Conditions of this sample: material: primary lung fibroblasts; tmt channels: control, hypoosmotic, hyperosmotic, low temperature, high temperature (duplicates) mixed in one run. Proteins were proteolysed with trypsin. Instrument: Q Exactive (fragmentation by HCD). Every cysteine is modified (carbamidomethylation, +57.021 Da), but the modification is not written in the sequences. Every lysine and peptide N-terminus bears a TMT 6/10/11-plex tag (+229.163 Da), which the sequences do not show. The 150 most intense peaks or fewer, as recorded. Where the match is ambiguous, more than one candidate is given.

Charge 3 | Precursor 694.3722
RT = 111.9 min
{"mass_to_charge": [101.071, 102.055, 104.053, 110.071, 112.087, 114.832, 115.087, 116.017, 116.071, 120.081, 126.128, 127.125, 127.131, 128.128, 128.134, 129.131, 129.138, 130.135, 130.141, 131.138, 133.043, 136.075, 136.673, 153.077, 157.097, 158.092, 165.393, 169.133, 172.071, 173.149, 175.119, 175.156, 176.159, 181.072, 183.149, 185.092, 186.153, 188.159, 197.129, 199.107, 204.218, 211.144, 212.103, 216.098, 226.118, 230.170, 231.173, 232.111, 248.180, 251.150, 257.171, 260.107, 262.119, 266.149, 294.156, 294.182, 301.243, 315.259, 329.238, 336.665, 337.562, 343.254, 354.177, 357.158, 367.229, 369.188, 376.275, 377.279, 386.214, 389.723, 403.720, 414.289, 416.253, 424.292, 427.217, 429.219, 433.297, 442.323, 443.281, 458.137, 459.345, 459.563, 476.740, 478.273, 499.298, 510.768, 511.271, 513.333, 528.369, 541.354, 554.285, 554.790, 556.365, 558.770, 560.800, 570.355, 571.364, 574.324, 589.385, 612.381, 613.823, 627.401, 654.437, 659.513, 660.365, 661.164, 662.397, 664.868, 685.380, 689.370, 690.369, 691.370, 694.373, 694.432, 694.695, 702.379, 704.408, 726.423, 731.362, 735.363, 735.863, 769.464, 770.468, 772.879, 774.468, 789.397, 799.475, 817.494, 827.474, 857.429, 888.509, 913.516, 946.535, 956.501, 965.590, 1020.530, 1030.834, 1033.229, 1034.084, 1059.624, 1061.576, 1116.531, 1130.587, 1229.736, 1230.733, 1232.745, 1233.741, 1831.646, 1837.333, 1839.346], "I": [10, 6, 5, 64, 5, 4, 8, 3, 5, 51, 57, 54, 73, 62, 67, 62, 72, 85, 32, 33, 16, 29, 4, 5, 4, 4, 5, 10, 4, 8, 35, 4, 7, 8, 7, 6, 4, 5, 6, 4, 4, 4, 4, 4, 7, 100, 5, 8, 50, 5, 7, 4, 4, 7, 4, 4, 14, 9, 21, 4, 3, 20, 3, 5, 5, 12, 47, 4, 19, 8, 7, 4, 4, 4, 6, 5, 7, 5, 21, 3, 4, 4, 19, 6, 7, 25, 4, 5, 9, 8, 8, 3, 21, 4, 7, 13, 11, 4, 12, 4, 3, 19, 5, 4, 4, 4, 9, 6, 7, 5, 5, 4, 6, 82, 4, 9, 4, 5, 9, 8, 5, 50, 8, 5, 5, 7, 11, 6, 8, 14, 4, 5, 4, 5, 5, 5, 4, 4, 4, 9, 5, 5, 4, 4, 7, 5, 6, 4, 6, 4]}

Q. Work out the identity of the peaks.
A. Imm-H = 110.071; reporter ion = 126.128; reporter ion = 127.125; reporter ion = 127.131; reporter ion = 128.128; reporter ion = 128.134; reporter ion = 129.131; reporter ion = 129.138; reporter ion = 130.135; reporter ion = 130.141; reporter ion = 131.138; Imm-C(cam) = 133.043; intact tag = 230.170; intact tag iso1 = 231.173; y2^2 = 257.171; a1 = 315.259; b1 = 343.254; int(PVC) = 357.158; y1 = 376.275; y1 iso1 = 377.279; int(PTLD) = 427.217; y6^2 = 429.219; y2 = 513.333; b3 = 541.354; y8^2 = 558.770; y3 = 570.355; b4 = 654.437; y4 = 685.380; parent^3 = 694.373; b5 = 769.464; b5 iso1 = 770.468; y6 = 857.429; y7 = 956.501; b7 = 965.590; y8 = 1116.531

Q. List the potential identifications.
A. LPTLDPVCVGDDGHK [confident, 99%]

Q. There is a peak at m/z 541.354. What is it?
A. Ion b3 is the peak at m/z 541.354: the first 3 residues (LPT), charge 1+.

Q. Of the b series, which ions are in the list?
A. b1, b3, b4, b5 and b7.

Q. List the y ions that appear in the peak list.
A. y1, y2, y3, y4, y6, y7 and y8.